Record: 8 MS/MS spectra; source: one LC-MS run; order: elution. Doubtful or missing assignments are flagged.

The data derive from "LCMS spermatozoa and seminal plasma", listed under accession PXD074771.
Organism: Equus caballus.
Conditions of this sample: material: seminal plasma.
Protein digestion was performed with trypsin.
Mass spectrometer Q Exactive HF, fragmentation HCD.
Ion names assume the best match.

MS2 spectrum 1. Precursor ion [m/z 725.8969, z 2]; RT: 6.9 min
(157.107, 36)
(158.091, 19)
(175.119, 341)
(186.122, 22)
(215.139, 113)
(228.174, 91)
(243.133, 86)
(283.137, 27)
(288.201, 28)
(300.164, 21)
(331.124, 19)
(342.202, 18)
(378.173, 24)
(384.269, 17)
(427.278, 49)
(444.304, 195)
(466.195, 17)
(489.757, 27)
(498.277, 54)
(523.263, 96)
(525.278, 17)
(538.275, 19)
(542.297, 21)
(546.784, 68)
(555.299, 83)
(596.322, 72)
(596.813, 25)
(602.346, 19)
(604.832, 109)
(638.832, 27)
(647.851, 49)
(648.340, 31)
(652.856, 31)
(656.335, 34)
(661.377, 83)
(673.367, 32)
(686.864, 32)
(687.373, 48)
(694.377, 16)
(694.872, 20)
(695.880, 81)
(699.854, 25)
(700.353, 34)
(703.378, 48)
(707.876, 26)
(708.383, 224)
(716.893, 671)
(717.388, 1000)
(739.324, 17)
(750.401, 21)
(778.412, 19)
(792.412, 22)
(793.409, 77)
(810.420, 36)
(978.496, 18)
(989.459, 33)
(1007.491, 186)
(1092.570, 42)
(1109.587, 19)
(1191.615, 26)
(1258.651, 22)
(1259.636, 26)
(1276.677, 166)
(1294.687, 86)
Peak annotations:
- y1-H2O, 157.107
- y1-NH3, 158.091
- y1, 175.119
- a2, 215.139
- b2, 243.133
- internal NK[+57.0215], 300.164
- b3, 342.202
- y3-NH3, 427.278
- y3, 444.304
- y7-NH3^2, 489.757
- y7^2, 498.277
- y4-NH3, 542.297
- y8-NH3^2, 546.784
- y8^2, 555.299
- y9-NH3^2, 596.322
- y9^2, 604.832
- b10^2, 638.832
- y10-NH3^2, 652.856
- y10^2, 661.377
- y5, 673.367
- p-H2O^2, 716.893
- p-NH3^2, 717.388
- b6, 778.412
- y6-H2O, 792.412
- y6-NH3, 793.409
- y6, 810.420
- b8, 1007.491
- y8-NH3, 1092.570
- y8, 1109.587
- y9-NH3, 1191.615
- b10-H2O, 1258.651
- b10-NH3, 1259.636
- b10, 1276.677
Peptide call: EIVNK[+57.0215]HNDLRR
Estimated probability: 0.90
Precursor error: -0.6 ppm
Intensity explained: 75%
Measured neutral mass: 1449.779 Da

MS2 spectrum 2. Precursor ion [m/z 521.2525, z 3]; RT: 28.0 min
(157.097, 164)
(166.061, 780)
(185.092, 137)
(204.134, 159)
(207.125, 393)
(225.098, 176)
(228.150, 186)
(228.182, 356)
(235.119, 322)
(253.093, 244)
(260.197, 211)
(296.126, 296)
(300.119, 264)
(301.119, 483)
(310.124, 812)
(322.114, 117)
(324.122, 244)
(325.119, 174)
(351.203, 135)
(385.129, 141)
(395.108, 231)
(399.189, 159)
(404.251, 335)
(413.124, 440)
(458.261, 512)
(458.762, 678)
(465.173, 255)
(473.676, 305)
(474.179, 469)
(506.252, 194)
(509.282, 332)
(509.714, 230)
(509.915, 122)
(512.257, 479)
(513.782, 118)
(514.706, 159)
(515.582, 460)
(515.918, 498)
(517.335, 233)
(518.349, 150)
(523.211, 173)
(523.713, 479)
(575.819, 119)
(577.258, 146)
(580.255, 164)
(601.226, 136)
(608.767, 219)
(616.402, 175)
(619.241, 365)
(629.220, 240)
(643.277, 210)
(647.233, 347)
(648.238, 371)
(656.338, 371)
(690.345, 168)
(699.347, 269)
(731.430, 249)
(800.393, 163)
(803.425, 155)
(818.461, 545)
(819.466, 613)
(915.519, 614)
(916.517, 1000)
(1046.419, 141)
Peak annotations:
- b1, 166.061
- a2, 225.098
- b2, 253.093
- y2, 260.197
- internal PSD, 300.119
- b5^2, 324.122
- a3, 385.129
- internal PSDV, 399.189
- y4, 404.251
- b3, 413.124
- y9^2, 458.261
- b8^2, 473.676
- p-NH3^3, 515.582
- p-NH3^3 isotope, 515.918
- y5, 517.335
- b9^2, 523.211
- y6, 616.402
- a5, 619.241
- b5-H2O, 629.220
- b5, 647.233
- y7, 731.430
- y8, 818.461
- y9, 915.519
Peptide call: [+27.9949]-HSC[+57.0215]PHPSDVLGSLK
Estimated probability: 0.80
Other contenders: HS[+27.9949]C[+57.0215]PHPSDVLGSLK, 0.05
Measured neutral mass: 1560.736 Da

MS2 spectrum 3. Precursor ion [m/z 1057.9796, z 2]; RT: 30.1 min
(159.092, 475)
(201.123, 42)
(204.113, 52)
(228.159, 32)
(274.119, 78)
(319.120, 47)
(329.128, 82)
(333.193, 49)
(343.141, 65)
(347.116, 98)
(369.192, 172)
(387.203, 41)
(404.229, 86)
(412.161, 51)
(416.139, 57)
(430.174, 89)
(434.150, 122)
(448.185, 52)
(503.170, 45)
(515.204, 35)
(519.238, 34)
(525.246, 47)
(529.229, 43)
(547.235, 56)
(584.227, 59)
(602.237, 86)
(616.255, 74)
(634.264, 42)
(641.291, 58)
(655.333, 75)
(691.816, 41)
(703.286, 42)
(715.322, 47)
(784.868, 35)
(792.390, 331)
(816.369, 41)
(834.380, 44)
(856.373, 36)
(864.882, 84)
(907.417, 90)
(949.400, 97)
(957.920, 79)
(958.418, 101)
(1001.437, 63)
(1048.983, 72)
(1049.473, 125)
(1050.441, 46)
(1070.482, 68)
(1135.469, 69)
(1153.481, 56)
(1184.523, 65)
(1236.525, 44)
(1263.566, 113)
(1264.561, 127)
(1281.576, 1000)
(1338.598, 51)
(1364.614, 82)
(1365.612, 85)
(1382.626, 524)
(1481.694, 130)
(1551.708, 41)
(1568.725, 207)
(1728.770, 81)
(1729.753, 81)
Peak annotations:
- immonium W, 159.092
- b2, 201.123
- internal SW, 274.119
- internal WC[+57.0215]-CO, 319.120
- y2, 333.193
- internal WC[+57.0215], 347.116
- b3-H2O, 369.192
- b3, 387.203
- y3, 404.229
- internal SWC[+57.0215]-H2O, 416.139
- internal SWC[+57.0215], 434.150
- internal C[+57.0215]SVT, 448.185
- a4, 519.238
- b4, 547.235
- b5-H2O, 616.255
- b5, 634.264
- y10^2, 641.291
- y5, 655.333
- y11^2, 691.816
- b6-H2O, 715.322
- y13^2, 784.868
- y6, 792.390
- b7-H2O, 816.369
- b7, 834.380
- b14^2, 856.373
- y14^2, 864.882
- y7, 907.417
- y15-NH3^2, 949.400
- y15^2, 957.920
- y15^2 isotope, 958.418
- y16^2, 1001.437
- p-H2O^2, 1048.983
- p-NH3^2, 1049.473
- y8, 1070.482
- y9, 1184.523
- y10-H2O, 1263.566
- y10-NH3, 1264.561
- y10, 1281.576
- y11-H2O, 1364.614
- y11-H2O isotope, 1365.612
- y11, 1382.626
- y12, 1481.694
- y13-NH3, 1551.708
- y13, 1568.725
- y14, 1728.770
Peptide call: ISWC[+57.0215]SVTPNYDHH[+57.0215]GAWK
Estimated probability: 0.70
Measured neutral mass: 2113.945 Da

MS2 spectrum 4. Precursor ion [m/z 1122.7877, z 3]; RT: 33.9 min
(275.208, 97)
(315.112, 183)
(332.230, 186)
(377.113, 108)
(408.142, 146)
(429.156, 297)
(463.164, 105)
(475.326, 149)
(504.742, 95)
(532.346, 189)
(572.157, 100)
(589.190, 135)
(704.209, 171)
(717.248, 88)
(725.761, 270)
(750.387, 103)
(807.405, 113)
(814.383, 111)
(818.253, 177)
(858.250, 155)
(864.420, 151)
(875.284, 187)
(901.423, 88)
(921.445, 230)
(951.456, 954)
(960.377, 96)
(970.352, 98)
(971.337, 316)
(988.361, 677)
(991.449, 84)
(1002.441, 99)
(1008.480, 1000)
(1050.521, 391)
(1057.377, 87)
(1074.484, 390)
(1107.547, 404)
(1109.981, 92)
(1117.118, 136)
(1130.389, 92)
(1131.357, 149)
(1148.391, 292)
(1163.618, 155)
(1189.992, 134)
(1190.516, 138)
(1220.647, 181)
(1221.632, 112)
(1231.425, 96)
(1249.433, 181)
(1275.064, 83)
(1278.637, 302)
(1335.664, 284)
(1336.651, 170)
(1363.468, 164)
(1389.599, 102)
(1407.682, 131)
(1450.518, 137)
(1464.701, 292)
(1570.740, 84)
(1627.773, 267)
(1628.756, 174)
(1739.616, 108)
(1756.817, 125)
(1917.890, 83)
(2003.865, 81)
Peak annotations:
- b3, 315.112
- y2, 332.230
- internal SC[+57.0215]E, 377.113
- internal YED, 408.142
- b4, 429.156
- internal C[+57.0215]TNS, 463.164
- y8^2, 504.742
- y4, 532.346
- b5-NH3, 572.157
- b5, 589.190
- b6, 704.209
- y6, 807.405
- y13^2, 814.383
- b7, 818.253
- b8-NH3, 858.250
- b8, 875.284
- y7, 921.445
- b9-H2O, 970.352
- b9-NH3, 971.337
- b9, 988.361
- y8-NH3, 991.449
- y16^2, 1002.441
- y8, 1008.480
- y9, 1107.547
- y18^2, 1109.981
- p-NH3^3, 1117.118
- b10-H2O, 1130.389
- b10-NH3, 1131.357
- b10, 1148.391
- y19^2, 1189.992
- y10, 1220.647
- b11-H2O, 1231.425
- b11, 1249.433
- y21^2, 1275.064
- y11, 1335.664
- b12, 1363.468
- y23^2, 1389.599
- b13, 1450.518
- y12, 1464.701
- y13, 1627.773
- b15, 1739.616
- y14, 1756.817
- y16, 2003.865
Peptide call: C[+57.0215]PGNC[+57.0215]DNGLC[+57.0215]TNSC[+57.0215]EYEDLVSNC[+57.0215]DSLK[+57.0215]K
Estimated probability: 0.60
Other contenders: PC[+57.0215]GNC[+57.0215]DNGLC[+57.0215]TNSC[+57.0215]EYEDLVSNC[+57.0215]DSLK[+57.0215]K, 0.10
Measured neutral mass: 3365.341 Da

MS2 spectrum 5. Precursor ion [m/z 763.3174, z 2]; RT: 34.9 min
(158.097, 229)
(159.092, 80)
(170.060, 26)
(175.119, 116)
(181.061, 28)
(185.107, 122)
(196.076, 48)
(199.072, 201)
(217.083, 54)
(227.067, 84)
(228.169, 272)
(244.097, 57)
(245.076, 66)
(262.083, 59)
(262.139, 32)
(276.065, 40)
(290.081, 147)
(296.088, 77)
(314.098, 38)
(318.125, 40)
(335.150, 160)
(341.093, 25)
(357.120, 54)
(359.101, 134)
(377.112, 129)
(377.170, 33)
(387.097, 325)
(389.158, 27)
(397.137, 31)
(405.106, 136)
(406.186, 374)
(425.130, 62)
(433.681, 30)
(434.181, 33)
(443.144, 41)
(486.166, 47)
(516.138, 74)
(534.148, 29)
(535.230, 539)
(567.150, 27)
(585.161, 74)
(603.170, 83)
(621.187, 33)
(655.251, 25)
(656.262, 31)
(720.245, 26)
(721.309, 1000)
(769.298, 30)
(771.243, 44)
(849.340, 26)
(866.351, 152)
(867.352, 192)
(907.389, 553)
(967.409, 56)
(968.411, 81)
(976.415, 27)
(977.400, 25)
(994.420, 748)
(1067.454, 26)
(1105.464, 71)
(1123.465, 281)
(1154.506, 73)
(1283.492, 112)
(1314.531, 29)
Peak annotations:
- immonium W, 159.092
- a1, 185.107
- y2, 262.139
- y3, 377.170
- y7^2, 433.681
- y7^2 isotope, 434.181
- y5, 655.251
- y6, 769.298
- y7-NH3, 849.340
- y7, 866.351
- y8, 967.409
Peptide call: [+26.0157]-WC[+57.0215]SVTPNYDDDK
Estimated probability: 0.40
Measured neutral mass: 1524.620 Da

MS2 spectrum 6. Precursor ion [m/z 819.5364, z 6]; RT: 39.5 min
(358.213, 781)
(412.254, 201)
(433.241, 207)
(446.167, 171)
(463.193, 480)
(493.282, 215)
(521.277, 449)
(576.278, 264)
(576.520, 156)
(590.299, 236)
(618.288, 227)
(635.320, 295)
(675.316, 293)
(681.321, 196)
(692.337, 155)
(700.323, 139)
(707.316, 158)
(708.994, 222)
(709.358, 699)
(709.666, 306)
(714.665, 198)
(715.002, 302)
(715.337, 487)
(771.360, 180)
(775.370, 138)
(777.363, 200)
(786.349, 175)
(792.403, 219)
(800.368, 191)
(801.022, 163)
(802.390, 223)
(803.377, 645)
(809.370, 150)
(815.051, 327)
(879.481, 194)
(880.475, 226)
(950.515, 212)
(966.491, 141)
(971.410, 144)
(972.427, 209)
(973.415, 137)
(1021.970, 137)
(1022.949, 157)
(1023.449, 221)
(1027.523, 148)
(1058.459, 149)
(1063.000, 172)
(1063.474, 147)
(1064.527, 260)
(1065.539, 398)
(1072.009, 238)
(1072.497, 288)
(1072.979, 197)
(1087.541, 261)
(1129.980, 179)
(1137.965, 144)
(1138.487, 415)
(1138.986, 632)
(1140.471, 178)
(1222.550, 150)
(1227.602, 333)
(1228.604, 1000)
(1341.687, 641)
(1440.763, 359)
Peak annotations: none
Peptide call: unknown
Measured neutral mass: 4911.175 Da

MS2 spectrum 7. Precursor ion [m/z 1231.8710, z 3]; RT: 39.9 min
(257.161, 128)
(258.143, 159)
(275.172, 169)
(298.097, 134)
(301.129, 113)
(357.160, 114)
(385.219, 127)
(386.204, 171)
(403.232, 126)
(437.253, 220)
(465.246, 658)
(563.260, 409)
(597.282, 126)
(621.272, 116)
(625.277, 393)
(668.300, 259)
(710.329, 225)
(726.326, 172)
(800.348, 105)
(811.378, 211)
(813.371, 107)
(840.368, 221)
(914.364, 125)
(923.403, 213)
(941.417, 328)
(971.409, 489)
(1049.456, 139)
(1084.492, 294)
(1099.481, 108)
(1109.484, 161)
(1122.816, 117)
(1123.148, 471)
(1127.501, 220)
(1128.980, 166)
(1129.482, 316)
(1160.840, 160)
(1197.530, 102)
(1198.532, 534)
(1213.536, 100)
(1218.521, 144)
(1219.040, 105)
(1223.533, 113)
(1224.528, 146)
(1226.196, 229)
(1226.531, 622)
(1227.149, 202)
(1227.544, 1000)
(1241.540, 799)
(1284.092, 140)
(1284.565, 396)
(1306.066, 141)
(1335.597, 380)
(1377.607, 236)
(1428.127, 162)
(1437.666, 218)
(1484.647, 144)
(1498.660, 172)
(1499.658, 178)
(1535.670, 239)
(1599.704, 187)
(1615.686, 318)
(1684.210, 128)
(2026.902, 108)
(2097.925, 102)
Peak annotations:
- y2-H2O, 257.161
- y2-NH3, 258.143
- y2, 275.172
- internal HC[+57.0215], 298.097
- internal WN, 301.129
- internal PVC[+57.0215], 357.160
- y3-H2O, 385.219
- y3-NH3, 386.204
- y3, 403.232
- a4, 437.253
- b4, 465.246
- y4, 563.260
- a5, 597.282
- b10^2, 621.272
- b5, 625.277
- y10^2, 668.300
- y5, 710.329
- b6, 726.326
- y6, 811.378
- b7, 840.368
- b8-H2O, 923.403
- b8, 941.417
- y7, 971.409
- y8, 1084.492
- b9-H2O, 1109.484
- y27^3, 1122.816
- b9, 1127.501
- y18^2, 1128.980
- y18^2 isotope, 1129.482
- y9, 1198.532
- a10, 1213.536
- y20-NH3^2, 1218.521
- b10-H2O, 1223.533
- b10-H2O isotope, 1224.528
- p-NH3^3, 1226.196
- p-NH3^3 isotope, 1226.531
- b10, 1241.540
- y10, 1335.597
- b12, 1437.666
- y24^2, 1484.647
- y11, 1498.660
- y11 isotope, 1499.658
- y12, 1599.704
Peptide call: DVLHC[+57.0215]TNTWNPVC[+57.0215]ATD[-18.0106]DITYHNIC[+57.0215]TFC[+57.0215]QQK
Estimated probability: 0.30
Other contenders: DVLHC[+57.0215]TNTWNPVC[+57.0215]ATDD[-18.0106]ITYHNIC[+57.0215]TFC[+57.0215]QQK, 0.30; DVLHC[+57.0215]TNTWNPVC[+57.0215]AT[-18.0106]DDITYHNIC[+57.0215]TFC[+57.0215]QQK, 0.25
Source protein: Kazal-like domain-containing protein (LOC106781590, A0A3Q2I1A3)
Protein's organism: Equus caballus
Measured neutral mass: 3692.591 Da

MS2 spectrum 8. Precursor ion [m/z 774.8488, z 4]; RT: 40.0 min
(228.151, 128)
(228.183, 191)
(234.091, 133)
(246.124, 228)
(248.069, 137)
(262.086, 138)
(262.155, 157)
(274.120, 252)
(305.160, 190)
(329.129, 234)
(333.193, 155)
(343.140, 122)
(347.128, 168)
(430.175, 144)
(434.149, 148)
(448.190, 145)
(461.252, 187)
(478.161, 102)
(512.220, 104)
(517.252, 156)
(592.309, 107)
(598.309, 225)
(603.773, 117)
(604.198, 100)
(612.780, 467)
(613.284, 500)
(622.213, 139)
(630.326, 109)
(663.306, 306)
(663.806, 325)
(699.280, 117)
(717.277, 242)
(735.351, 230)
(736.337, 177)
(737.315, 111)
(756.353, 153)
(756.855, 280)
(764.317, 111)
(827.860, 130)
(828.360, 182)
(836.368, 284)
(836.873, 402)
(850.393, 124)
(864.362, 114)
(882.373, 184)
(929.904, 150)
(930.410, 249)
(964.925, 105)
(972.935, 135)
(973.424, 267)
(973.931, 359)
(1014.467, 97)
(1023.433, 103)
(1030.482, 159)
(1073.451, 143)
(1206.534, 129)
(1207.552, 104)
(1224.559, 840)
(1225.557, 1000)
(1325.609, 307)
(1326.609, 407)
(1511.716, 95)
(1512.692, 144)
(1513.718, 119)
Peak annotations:
- a2, 234.091
- internal SW-CO, 246.124
- internal C[+57.0215]S, 248.069
- b2, 262.086
- internal SW, 274.120
- internal FR[+0.9840], 305.160
- y2, 333.193
- internal SWC[+57.0215], 434.149
- internal C[+57.0215]SVT, 448.190
- y4, 461.252
- b4, 478.161
- y5, 598.309
- y10-H2O^2, 603.773
- b6-H2O, 604.198
- y10^2, 612.780
- y10^2 isotope, 613.284
- b6, 622.213
- y11^2, 663.306
- y11^2 isotope, 663.806
- b7-H2O, 717.277
- y13^2, 756.353
- y13^2 isotope, 756.855
- internal PNYDHH, 764.317
- b14-H2O^2, 827.860
- b14-NH3^2, 828.360
- y14^2, 836.368
- b14^2, 836.873
- y7, 850.393
- b8-H2O, 864.362
- b8, 882.373
- y16^2, 972.935
- y10-H2O, 1206.534
- y10, 1224.559
- y10 isotope, 1225.557
- y11, 1325.609
- y11 isotope, 1326.609
- y13, 1511.716
Peptide call: C[+57.0215]TTDGSLFR[+0.9840]ISWC[+57.0215]SVTPNYDHHGAWK
Estimated probability: 0.35
Other contenders: C[+57.0215]TTDGSLFRISWC[+57.0215]SVTPN[+0.9840]YDHHGAWK, 0.05
Measured neutral mass: 3095.366 Da